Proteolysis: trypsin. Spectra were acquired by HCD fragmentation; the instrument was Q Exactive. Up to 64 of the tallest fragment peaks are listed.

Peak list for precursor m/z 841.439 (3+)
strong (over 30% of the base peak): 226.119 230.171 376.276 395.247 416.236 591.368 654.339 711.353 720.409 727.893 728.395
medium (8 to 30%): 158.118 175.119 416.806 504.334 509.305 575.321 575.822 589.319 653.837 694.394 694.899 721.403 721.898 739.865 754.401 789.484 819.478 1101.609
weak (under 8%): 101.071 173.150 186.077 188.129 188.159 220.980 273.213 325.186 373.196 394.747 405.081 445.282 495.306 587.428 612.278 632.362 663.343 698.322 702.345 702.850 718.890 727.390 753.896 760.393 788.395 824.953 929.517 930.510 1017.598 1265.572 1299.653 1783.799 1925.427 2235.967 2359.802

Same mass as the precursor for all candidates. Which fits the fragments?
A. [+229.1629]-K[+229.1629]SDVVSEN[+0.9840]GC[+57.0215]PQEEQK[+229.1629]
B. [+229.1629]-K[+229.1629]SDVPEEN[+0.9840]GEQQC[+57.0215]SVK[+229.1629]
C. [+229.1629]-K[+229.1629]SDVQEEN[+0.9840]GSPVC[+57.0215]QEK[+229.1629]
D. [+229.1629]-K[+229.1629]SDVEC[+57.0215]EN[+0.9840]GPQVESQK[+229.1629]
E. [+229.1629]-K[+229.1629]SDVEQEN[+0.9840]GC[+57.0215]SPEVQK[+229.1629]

[+229.1629]-K[+229.1629]SDVEC[+57.0215]EN[+0.9840]GPQVESQK[+229.1629], choice D. A count of matched b and y ions gives 5 for A, 4 for B, 4 for C, 16 for D and 7 for E.

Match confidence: 0.98
Fragment ions:
ion	m/z
imm(Q)	101.071
internal PQ	226.119
whole tag	230.171
internal PQV	325.186
y1+	376.276
b3++	395.247
y2+	504.334
b5++	509.305
b1+	587.428
b6++	589.319
y3+	591.368
b7++	653.837
b8-H2O++	702.345
b8-H2O++ 13C	702.850
b8++	711.353
y4+	720.409
b9++	739.865
b10++	788.395
b3+	789.484
y5+	819.478
y6-H2O+	929.517
y6-NH3+	930.510
b5+	1017.598
y8+	1101.609